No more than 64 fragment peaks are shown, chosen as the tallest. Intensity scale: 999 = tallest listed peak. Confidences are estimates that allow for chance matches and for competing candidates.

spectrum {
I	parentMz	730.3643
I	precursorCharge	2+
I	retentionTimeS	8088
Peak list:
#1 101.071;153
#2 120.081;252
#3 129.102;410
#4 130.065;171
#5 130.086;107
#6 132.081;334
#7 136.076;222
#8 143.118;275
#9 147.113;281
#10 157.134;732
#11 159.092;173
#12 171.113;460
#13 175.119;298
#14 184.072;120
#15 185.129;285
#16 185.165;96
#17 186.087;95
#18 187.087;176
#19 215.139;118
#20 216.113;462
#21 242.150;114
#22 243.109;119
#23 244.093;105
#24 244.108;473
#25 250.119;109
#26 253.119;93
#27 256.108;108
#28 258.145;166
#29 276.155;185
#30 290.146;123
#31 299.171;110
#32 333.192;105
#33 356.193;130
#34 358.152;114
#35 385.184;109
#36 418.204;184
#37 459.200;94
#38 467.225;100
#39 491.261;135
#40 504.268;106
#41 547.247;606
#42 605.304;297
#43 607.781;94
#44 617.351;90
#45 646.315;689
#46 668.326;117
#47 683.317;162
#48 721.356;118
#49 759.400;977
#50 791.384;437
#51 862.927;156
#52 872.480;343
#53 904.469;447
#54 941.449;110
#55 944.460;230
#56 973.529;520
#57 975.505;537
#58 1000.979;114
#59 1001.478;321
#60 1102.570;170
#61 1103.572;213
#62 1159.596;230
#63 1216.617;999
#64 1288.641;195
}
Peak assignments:
ion	m/z
y11	1216.617
y6	759.400
y5	646.315
y4	547.247
y8	973.529
b2	244.108
a2	216.113
y7	872.480
y1	175.119
y10	1159.596
y9+i	1103.572
y3	418.204
imm W	159.092
y9	1102.570
b7-H2O	683.317
imm Q	101.071
y2	290.146
prec-H2O^2	721.356
internal TL	215.139
b4	358.152
internal QD	244.093
Match: GWGGETLLVEQDR
ID confidence: 0.99
PTMs: none; Calculated monoisotopic mass: 1458.7103 Da; Precursor mass error: +2.6 ppm; Explained intensity: 45%; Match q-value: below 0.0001; Organism: Drosophila melanogaster; Observed mass: 1458.714 Da; Order not shown by the fragments: G1-W2

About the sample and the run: Source organism: Drosophila melanogaster. Conditions of this sample: strain: S2R+; material: cells; genotype: control knockdown (lacZ dsRNA). Protein cleavage by trypsin. Fragment spectra were generated by HCD and measured on Q Exactive Plus.